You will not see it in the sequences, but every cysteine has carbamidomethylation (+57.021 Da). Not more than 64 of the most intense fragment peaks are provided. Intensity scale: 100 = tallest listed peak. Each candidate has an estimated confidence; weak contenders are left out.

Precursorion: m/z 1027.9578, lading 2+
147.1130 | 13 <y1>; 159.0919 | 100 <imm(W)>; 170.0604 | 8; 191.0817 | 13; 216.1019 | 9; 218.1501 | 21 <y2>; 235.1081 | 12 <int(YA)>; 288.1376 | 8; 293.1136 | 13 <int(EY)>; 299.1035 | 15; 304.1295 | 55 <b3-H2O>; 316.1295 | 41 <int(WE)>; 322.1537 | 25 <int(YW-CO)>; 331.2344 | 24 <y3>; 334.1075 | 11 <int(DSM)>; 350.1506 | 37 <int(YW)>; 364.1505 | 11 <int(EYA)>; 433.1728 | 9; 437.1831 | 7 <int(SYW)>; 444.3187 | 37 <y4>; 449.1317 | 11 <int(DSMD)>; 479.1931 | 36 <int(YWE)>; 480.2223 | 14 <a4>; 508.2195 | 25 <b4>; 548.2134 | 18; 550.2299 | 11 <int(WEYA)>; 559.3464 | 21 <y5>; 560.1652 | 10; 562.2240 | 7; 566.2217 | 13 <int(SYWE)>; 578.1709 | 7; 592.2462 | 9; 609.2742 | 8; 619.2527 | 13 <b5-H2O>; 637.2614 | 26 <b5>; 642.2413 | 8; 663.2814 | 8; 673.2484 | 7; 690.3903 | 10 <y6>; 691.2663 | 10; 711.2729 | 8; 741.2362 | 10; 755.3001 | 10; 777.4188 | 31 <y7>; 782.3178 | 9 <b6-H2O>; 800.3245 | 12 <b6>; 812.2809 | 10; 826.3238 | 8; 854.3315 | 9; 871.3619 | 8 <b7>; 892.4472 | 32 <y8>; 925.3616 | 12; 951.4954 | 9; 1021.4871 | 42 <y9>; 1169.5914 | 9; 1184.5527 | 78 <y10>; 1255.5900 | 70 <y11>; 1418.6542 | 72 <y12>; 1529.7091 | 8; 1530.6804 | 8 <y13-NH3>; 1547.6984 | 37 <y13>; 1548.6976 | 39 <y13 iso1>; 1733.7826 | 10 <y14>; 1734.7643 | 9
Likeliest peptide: ASYWEYAYEDSMDLLAK - 99%
Modified residues: none
Molecular formula: C94H131N19O31S
Bond coverage: 14 of 16
Precursor neutral mass: 2053.901 Da
Residues the ladder does not order: A1-Y3

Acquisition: Protein cleavage by trypsin. Fragmentation | HCD.